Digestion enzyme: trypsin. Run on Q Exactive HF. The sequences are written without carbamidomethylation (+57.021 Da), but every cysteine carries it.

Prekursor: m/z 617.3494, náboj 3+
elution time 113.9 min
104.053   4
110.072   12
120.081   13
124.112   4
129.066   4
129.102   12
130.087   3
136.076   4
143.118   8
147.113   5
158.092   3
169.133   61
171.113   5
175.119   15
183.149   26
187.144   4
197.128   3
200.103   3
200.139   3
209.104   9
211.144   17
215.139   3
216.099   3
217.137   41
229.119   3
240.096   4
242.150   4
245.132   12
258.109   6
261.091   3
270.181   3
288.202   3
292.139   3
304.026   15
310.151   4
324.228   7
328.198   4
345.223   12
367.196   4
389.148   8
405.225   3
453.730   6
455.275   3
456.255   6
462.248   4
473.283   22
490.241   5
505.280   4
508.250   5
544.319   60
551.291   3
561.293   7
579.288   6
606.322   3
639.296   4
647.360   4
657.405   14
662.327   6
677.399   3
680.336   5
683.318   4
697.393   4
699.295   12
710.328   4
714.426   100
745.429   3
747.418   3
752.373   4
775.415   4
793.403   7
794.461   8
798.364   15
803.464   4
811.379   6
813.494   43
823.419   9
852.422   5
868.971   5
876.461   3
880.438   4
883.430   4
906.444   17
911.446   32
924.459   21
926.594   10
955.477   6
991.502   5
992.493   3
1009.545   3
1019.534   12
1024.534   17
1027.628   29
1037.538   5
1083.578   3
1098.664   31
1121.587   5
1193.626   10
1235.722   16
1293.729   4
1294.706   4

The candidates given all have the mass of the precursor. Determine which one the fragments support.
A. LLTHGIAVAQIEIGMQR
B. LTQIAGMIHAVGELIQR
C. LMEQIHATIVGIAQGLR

Answer: C
Matching the b and y ions to the spectrum gives 2 for A, 3 for B and 19 for C.

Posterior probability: 99%
Fragment matches: imm M 104.053, imm H 110.072, GI-CO internal 143.118, y1-NH3 158.092, GI internal 171.113, y1 175.119, TI-CO internal 187.144, TI-H2O internal 197.128, AQ internal 200.103, HA internal 209.104, TI internal 215.139, a2 217.137, EQ-H2O internal 240.096, QI internal 242.150, b2 245.132, EQ internal 258.109, ME internal 261.091, IVG internal 270.181, y2 288.202, HAT-H2O internal 292.139, HAT internal 310.151, y3-NH3 328.198, y3 345.223, MEQ internal 389.148, b8-H2O++ 453.730, y9-NH3++ 455.275, y4-NH3 456.255, y4 473.283, EQIH internal 508.250, y5 544.319, y6 657.405, y7-NH3 697.393, y7 714.426, b6 752.373, y15-H2O++ 794.461, y15++ 803.464, y8 813.494, b7 823.419, y16++ 868.971, b8-H2O 906.444, b8 924.459, a9 1009.545, b9-H2O 1019.534, y10 1027.628, b9 1037.538, y11 1098.664, b11 1193.626, y12 1235.722
Likely interfering peptide: LPILVCNMFK [z=2] - y1 147.113, b2 211.144, b3 324.228, y5 699.295, y6 798.364, y7 911.446, y8 1024.534, y9 1121.587